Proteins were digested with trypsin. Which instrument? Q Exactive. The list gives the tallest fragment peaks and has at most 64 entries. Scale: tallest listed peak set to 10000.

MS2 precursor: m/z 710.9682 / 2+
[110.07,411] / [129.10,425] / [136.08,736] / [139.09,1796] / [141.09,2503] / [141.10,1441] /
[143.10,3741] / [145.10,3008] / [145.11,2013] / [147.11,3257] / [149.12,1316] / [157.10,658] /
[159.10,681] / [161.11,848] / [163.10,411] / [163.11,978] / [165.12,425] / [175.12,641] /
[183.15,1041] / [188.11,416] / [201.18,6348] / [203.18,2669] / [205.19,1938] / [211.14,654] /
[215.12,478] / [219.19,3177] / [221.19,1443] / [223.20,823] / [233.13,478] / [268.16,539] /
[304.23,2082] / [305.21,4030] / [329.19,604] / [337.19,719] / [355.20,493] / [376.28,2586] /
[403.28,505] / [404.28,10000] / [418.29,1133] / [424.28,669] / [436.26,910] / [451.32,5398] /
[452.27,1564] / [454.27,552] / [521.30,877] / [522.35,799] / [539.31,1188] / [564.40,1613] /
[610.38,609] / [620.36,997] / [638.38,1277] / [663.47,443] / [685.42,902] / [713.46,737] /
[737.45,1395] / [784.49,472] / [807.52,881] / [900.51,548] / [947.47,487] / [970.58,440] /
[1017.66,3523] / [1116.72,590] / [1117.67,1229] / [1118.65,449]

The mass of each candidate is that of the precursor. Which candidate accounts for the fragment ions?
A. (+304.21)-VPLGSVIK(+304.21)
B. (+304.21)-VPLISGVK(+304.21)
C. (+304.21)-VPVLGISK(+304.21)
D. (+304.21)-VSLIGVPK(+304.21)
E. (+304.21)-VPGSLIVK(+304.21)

A, peptide (+304.21)-VPLGSVIK(+304.21).

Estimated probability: 98%
Fragment assignments: 268.16 (internal PLG), 305.21 (tag ion), 355.20 (internal PLGS), 376.28 (a1), 404.28 (b1), 451.32 (y1), 454.27 (internal PLGSV), 564.40 (y2), 663.47 (y3), 807.52 (y5), 1017.66 (y7)
Likely also present: (+304.21)-FSVVYAK(+304.21) (2+, m/z 711.43): 522.35 (y2), 539.31 (b2), 638.38 (b3), 685.42 (y3), 900.51 (b5), 970.58 (y6)